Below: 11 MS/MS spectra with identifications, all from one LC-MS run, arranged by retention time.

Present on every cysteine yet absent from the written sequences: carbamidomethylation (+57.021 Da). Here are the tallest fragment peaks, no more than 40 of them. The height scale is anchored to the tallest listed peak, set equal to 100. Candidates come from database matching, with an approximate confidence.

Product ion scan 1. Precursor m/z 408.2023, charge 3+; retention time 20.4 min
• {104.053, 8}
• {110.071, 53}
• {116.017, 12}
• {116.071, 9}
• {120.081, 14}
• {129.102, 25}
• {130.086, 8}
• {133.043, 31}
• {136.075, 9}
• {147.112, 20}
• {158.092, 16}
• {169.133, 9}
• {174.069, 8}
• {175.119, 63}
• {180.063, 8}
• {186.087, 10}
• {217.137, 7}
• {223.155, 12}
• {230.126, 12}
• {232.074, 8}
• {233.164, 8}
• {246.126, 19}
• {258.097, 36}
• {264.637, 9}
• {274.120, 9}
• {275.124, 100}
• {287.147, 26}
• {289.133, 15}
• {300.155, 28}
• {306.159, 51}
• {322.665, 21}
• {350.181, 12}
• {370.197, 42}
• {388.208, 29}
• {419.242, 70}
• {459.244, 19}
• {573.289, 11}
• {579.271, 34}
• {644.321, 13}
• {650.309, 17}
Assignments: 175.119 = y1, 306.159 = y2, 419.242 = y3, 579.271 = y4, 650.309 = y5, 275.124 = b2, 388.208 = b3, 459.244 = b4, 230.126 = b4^2, 573.289 = b5, 287.147 = b5^2, 644.321 = b6, 322.665 = b6^2, 158.092 = y1-NH3, 289.133 = y2-NH3, 370.197 = b3-H2O, 186.087 = internal-AN, 232.074 = internal-AC, 246.126 = internal-CL-CO, 274.120 = internal-CL, 104.053 = imm M, 110.071 = imm H, 133.043 = imm C(cam)
Interpretation: HHIANACLMR 99%

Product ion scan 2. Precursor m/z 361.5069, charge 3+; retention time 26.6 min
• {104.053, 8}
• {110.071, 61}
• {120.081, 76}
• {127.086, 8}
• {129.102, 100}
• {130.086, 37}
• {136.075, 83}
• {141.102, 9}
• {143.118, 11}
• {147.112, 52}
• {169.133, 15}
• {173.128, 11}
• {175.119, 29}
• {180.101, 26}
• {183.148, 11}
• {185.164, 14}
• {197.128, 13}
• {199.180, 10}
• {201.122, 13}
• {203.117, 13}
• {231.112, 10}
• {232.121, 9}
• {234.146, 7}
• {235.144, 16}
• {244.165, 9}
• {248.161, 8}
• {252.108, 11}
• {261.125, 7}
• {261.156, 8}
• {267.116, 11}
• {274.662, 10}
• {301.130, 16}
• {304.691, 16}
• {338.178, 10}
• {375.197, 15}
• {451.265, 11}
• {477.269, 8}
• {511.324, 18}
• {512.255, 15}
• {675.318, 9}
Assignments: 147.112 = y1, 261.156 = y2, 375.197 = y3, 512.255 = y4, 675.318 = y5, 261.125 = b2, 129.102 = y1-H2O, 130.086 = y1-NH3, 197.128 = b2-CH4SO, 252.108 = internal-HN, 301.130 = internal-YH, 104.053 = imm M, 110.071 = imm H, 120.081 = imm F, 136.075 = imm Y
Interpretation: LM(+15.99)FYHNNK 99%

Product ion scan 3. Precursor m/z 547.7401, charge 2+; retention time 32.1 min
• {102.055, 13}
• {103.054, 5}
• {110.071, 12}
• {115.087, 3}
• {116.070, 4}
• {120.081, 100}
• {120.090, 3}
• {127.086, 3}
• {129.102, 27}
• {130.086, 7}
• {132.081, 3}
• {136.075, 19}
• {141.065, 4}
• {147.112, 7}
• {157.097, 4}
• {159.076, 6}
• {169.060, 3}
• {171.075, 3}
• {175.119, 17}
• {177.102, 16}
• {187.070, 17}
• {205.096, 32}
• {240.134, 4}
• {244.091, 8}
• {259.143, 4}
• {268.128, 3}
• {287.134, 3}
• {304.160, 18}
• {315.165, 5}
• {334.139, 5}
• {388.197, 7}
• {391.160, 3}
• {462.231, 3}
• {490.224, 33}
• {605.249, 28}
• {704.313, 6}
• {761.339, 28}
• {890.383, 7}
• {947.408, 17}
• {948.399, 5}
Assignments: 175.119 = y1, 304.160 = y2, 704.313 = y6, 761.339 = y7, 890.383 = y8, 947.408 = y9, 205.096 = b2, 334.139 = b3, 391.160 = b4, 490.224 = b5, 605.249 = b6, 287.134 = y2-NH3, 177.102 = a2, 462.231 = a5, 129.102 = internal-GV-CO, 157.097 = internal-GV, 159.076 = internal-GE-CO, 169.060 = internal-GE-H2O, 187.070 = internal-GE, 244.091 = internal-GEG, 102.055 = imm E, 120.081 = imm F
Interpretation: FGEGVDGEER 99%

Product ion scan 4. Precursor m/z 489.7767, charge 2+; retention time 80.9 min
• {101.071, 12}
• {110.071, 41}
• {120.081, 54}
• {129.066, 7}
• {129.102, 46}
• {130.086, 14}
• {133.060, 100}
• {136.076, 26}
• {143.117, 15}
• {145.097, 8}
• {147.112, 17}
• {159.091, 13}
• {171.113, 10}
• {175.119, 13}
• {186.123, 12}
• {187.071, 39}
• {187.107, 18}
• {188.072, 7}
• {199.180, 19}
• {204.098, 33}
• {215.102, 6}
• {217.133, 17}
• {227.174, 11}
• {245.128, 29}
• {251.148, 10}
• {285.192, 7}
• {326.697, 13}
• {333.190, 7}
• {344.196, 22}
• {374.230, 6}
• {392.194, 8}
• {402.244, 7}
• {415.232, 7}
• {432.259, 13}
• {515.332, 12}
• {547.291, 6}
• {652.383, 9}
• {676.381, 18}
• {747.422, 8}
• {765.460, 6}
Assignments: 147.112 = y1, 333.190 = b3, 432.259 = b4, 547.291 = b5, 129.102 = y1-H2O, 130.086 = y1-NH3, 415.232 = b4-NH3, 120.081 = imm F
Interpretation: KFGVDREK 90%

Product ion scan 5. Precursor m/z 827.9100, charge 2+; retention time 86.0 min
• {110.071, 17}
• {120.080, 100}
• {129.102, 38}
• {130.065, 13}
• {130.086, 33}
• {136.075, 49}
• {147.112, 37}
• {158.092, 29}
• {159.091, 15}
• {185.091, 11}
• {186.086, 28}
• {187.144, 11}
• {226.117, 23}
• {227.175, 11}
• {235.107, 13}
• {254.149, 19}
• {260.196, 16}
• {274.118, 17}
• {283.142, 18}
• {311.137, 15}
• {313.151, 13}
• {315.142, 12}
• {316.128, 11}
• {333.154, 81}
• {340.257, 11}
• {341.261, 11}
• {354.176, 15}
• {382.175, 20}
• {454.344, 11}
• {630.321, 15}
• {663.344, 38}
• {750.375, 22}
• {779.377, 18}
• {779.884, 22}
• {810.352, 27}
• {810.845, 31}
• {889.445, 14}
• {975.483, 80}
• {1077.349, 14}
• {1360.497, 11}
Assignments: 147.112 = y1, 663.344 = y5, 750.375 = y6, 975.483 = y8, 186.086 = b2, 333.154 = b3, 129.102 = y1-H2O, 130.086 = y1-NH3, 315.142 = b3-H2O, 316.128 = b3-NH3, 158.092 = a2, 185.091 = internal-SP, 226.117 = internal-PQ, 235.107 = internal-YA, 283.142 = internal-FY-CO, 311.137 = internal-FY, 313.151 = internal-PQS, 354.176 = internal-PQQ, 382.175 = internal-AFY, 120.080 = imm F, 136.075 = imm Y
Interpretation: NAFYALPQSPQQYK 90%

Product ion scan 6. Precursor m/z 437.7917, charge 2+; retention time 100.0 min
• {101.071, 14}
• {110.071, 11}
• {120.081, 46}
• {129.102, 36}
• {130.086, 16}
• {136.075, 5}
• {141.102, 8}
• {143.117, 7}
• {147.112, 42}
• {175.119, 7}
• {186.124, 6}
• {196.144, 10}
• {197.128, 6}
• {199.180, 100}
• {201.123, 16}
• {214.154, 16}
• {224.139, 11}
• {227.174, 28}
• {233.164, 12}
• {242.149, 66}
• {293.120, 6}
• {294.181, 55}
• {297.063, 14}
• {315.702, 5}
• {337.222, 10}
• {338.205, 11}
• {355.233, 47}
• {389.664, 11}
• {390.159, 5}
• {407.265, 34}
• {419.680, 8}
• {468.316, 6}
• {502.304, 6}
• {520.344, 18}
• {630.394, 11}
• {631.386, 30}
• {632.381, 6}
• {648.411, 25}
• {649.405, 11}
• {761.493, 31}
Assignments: 147.112 = y1, 407.265 = y3, 520.344 = y4, 648.411 = y5, 761.493 = y6, 227.174 = b2, 355.233 = b3, 468.316 = b4, 129.102 = y1-H2O, 130.086 = y1-NH3, 631.386 = y5-NH3, 337.222 = b3-H2O, 338.205 = b3-NH3, 199.180 = a2, 214.154 = internal-IQ-CO, 242.149 = internal-IQ, 502.304 = internal-IQLF, 101.071 = imm Q, 120.081 = imm F
Interpretation: IIQLFLK 95%

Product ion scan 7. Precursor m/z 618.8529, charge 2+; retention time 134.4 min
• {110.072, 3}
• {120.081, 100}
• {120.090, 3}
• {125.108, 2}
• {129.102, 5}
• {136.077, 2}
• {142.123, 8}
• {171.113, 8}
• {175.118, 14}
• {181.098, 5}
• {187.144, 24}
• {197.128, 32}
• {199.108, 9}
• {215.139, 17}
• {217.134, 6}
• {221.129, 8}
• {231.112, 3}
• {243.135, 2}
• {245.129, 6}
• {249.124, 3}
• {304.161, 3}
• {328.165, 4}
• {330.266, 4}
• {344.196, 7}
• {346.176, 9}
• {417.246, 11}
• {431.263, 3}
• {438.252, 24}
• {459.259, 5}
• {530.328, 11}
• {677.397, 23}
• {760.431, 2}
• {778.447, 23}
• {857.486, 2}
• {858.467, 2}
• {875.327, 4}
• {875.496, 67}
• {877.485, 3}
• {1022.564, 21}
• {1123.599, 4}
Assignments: 175.118 = y1, 304.161 = y2, 417.246 = y3, 530.328 = y4, 677.397 = y5, 778.447 = y6, 875.496 = y7, 438.252 = y7^2, 1022.564 = y8, 215.139 = b2, 459.259 = b4, 760.431 = y6-H2O, 857.486 = y7-H2O, 858.467 = y7-NH3, 197.128 = b2-H2O, 344.196 = b3-H2O, 187.144 = a2, 431.263 = a4, 171.113 = internal-PT-CO, 181.098 = internal-PT-H2O, 199.108 = internal-PT, 217.134 = internal-FP-CO, 221.129 = internal-TF-CO, 231.112 = internal-TF-H2O, 243.135 = internal-LE, 245.129 = internal-FP, 249.124 = internal-TF, 328.165 = internal-TFP-H2O, 346.176 = internal-TFP, 120.081 = imm F
Interpretation: ITFPTFILER 99%

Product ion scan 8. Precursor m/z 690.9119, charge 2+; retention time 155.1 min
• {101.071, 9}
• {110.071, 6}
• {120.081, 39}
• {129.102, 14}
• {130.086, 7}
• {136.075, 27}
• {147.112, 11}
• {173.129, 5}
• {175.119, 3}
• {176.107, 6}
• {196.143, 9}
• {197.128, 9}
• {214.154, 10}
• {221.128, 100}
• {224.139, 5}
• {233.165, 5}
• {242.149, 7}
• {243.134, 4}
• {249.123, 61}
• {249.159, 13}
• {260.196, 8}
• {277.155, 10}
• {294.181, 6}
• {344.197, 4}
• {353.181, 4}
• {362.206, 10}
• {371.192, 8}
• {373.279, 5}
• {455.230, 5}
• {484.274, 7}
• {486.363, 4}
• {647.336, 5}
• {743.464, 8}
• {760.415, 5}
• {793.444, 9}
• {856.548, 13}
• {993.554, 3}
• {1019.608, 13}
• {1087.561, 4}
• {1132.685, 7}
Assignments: 147.112 = y1, 260.196 = y2, 373.279 = y3, 486.363 = y4, 743.464 = y6, 856.548 = y7, 1019.608 = y8, 1132.685 = y9, 249.123 = b2, 362.206 = b3, 129.102 = y1-H2O, 130.086 = y1-NH3, 344.197 = b3-H2O, 221.128 = a2, 214.154 = internal-QL-CO, 242.149 = internal-QL, 243.134 = internal-LE, 249.159 = internal-LY-CO, 277.155 = internal-LY, 353.181 = internal-LEQ-H2O, 371.192 = internal-LEQ, 484.274 = internal-LEQL, 101.071 = imm Q, 120.081 = imm F, 136.075 = imm Y
Interpretation: TFLYLEQLILK 99%

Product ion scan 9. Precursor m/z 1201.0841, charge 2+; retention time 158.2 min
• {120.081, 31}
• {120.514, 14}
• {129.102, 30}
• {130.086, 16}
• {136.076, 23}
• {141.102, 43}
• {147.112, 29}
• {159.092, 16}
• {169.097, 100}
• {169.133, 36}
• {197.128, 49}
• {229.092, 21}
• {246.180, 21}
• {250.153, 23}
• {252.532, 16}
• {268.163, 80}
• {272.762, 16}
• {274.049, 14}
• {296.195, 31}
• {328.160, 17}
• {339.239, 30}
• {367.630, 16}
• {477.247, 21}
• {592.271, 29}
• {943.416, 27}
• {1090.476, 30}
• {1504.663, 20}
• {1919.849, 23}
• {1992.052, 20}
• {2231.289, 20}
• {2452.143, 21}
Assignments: 147.112 = y1, 246.180 = y2, 477.247 = y4, 592.271 = y5, 943.416 = y8, 1090.476 = y9, 169.097 = b2, 268.163 = b3, 129.102 = y1-H2O, 130.086 = y1-NH3, 250.153 = b3-H2O, 141.102 = a2, 169.133 = internal-PV-CO, 197.128 = internal-PV, 229.092 = internal-GGN, 296.195 = internal-PVV, 328.160 = internal-VGGN, 120.081 = imm F, 136.076 = imm Y, 159.092 = imm W
Interpretation: APVVGGNFGVWGGLFSTYDCAVK 90%

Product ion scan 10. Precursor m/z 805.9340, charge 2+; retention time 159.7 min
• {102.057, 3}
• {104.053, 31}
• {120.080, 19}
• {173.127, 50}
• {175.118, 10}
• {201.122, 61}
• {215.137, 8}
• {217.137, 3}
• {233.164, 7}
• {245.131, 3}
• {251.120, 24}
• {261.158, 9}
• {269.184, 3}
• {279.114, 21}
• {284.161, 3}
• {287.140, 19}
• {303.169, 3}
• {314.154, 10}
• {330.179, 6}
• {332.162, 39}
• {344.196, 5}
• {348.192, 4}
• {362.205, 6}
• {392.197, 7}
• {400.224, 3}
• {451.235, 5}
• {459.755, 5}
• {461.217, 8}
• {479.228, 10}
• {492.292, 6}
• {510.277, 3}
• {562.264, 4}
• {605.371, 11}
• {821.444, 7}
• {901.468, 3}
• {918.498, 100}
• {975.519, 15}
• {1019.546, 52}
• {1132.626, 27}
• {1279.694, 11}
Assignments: 175.118 = y1, 492.292 = y4, 605.371 = y5, 821.444 = y7, 918.498 = y8, 459.755 = y8^2, 1019.546 = y9, 510.277 = y9^2, 1132.626 = y10, 1279.694 = y11, 201.122 = b2, 332.162 = b3, 479.228 = b4, 901.468 = y8-NH3, 451.235 = y8-NH3^2, 314.154 = b3-H2O, 461.217 = b4-H2O, 173.127 = a2, 215.137 = internal-LT, 217.137 = internal-LM-CO, 233.164 = internal-FL-CO, 245.131 = internal-LM, 251.120 = internal-MF-CO, 261.158 = internal-FL, 279.114 = internal-MF, 344.196 = internal-FLT-H2O, 362.205 = internal-FLT, 392.197 = internal-LMF, 104.053 = imm M, 120.080 = imm F
Interpretation: SLMFLTPSELGFLR 99%

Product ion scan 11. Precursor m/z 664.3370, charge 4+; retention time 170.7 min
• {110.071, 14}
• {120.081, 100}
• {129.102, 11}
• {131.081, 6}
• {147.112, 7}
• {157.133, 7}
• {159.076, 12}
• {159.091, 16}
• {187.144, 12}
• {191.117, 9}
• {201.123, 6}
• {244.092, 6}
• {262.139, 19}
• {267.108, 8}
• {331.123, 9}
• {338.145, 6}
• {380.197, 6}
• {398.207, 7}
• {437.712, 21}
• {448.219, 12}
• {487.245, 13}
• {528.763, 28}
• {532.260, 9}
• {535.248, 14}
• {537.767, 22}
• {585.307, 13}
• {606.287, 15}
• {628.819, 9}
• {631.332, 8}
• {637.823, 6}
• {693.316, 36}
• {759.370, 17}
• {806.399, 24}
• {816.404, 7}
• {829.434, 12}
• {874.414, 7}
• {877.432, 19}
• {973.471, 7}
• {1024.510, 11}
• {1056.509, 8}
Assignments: 147.112 = y1, 262.139 = y2, 448.219 = y3, 535.248 = y4, 606.287 = y5, 693.316 = y6, 806.399 = y7, 877.432 = y8, 1024.510 = y9, 532.260 = b5, 631.332 = b6, 380.197 = b7^2, 874.414 = b8, 437.712 = b8^2, 973.471 = b9, 487.245 = b9^2, 537.767 = b10^2, 637.823 = b12^2, 759.370 = b15^2, 129.102 = y1-H2O, 1056.509 = b10-H2O, 528.763 = b10-H2O^2, 585.307 = b11-H2O^2, 628.819 = b12-H2O^2, 131.081 = internal-SA-CO, 159.076 = internal-SA, 201.123 = internal-VT, 244.092 = internal-QD, 331.123 = internal-SADG, 110.071 = imm H, 120.081 = imm F, 159.091 = imm W
Interpretation: GHSHIVQDVTISADGLFALSASWDK 99%

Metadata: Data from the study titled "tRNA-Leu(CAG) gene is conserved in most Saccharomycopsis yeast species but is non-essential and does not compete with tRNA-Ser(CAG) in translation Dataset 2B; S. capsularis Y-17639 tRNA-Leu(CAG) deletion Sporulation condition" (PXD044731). Source species: Saccharomycopsis capsularis. The study asks whether the conserved tRNA-Leu(CAG) gene in Saccharomycopsis yeasts, which translate CUG as serine, contributes to translation, particularly during sporulation. This dataset covers a tRNA-Leu(CAG) deletion strain of S. capsularis grown under sporulation conditions, analysed by shotgun proteomics to check how CUG codons are translated. Conditions of this sample: strain: NRRL Y-17639; genotype: tRNA-Leu(CAG) deletion; material: cells; treatment: sporulation condition; medium: YM agar; time: 24 days at 25 °C. Protein cleavage by trypsin. Spectra were recorded on Q Exactive using HCD fragmentation.